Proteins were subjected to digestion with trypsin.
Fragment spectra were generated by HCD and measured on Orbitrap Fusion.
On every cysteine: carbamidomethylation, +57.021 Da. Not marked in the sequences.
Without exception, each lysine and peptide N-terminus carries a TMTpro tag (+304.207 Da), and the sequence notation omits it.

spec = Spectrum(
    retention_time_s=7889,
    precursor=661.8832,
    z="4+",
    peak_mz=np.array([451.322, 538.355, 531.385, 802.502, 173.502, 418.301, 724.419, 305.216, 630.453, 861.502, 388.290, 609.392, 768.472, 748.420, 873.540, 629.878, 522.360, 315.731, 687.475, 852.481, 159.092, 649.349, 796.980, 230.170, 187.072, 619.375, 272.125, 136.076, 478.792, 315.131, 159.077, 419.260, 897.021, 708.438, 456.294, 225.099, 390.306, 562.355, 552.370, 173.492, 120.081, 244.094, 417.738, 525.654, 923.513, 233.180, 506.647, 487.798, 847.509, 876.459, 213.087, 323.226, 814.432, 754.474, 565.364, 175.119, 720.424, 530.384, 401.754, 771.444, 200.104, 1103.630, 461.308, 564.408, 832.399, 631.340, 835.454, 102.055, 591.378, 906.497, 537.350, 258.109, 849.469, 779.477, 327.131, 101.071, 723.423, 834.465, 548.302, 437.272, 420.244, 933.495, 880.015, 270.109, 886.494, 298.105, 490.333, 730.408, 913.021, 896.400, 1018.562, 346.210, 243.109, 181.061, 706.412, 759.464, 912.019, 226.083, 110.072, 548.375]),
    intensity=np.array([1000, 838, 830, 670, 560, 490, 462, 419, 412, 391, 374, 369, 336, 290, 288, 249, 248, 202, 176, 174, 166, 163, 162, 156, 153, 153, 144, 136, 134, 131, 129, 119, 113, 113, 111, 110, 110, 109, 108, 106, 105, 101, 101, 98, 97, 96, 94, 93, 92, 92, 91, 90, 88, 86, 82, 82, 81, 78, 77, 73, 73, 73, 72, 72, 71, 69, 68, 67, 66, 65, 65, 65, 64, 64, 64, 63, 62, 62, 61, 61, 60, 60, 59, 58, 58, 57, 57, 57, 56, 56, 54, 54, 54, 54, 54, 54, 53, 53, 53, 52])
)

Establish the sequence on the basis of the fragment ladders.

Taking the precursor at m/z 661.8832 with its charge of 4+, we get a neutral mass of 2643.504 Da.

Stepping through the y ions from the C-terminus, beginning from water plus a proton (19.018):
y1 451.322: +432.304 = K(+304.21)
y2 538.355: +87.033 = S
y3 609.392: +71.037 = A
y4 724.419: +115.027 = D
y5 852.481: +128.062 = Q
y6 923.513: +71.032 = A
Difference between MH+ and the last y ion: 1721.00 = residues not identified by this step

With a proton (1.007) as the starting point, the b ladder from the N-terminus reads:
b1 418.301: +417.294 = L/I with the terminal +304.21
b2 531.385: +113.084 = L/I
b3 630.453: +99.068 = V
b4 687.475: +57.022 = G
b5 802.502: +115.027 = D
b6 873.540: +71.038 = A
b8 1103.630: +230.090 = a gap that could be E + T, or M + V

Across the two ladders, b 1103.630 to the complement of y 923.513: 618.38 = a gap that could be K(+304.21) + W

Reading, N- to C-terminus: LLVGDA(230.090 Da)(618.38 Da)AQDASK (unresolved stretches are given as masses). L stands for leucine or isoleucine, which have the same mass.

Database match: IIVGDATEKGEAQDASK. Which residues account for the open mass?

TE accounts for the 230.090 gap (calc. 230.090).
K[TMTpro]GE accounts for the 618.38 gap (calc. 618.366).
The whole peptide comes to 2643.490 Da, against 2643.504 measured.

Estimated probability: 99%
Annotation: {"y1": 451.32, "y2": 538.36, "b2": 531.39, "b5": 802.50, "b1": 418.30, "y4": 724.42, "whole tag": 305.22, "b3": 630.45, "b11^2": 861.50, "y3": 609.39, "b9^2": 768.47, "int EKGE": 748.42, "b6": 873.54, "b4": 687.48, "y5": 852.48, "b10^2": 796.98, "int DA": 187.07, "int EKG": 619.38, "int VGD": 272.13, "int AQD": 315.13, "int AS": 159.08, "b12^2": 897.02, "a1": 390.31, "int EK": 562.36, "int QD": 244.09, "y5-H2O^2": 417.74, "y6": 923.51, "int TEKG": 720.42, "y9^2": 771.44, "int AQ": 200.10, "b8": 1103.63, "y5-NH3": 835.45, "imm(E)": 102.06, "y3-H2O": 591.38, "y6-NH3": 906.50, "int GEA": 258.11, "imm(Q)": 101.07, "y5-H2O": 834.47, "y11^2": 886.49, "int KG": 490.33, "b14^2": 1018.56, "y4-H2O": 706.41, "b9-H2O^2": 759.46}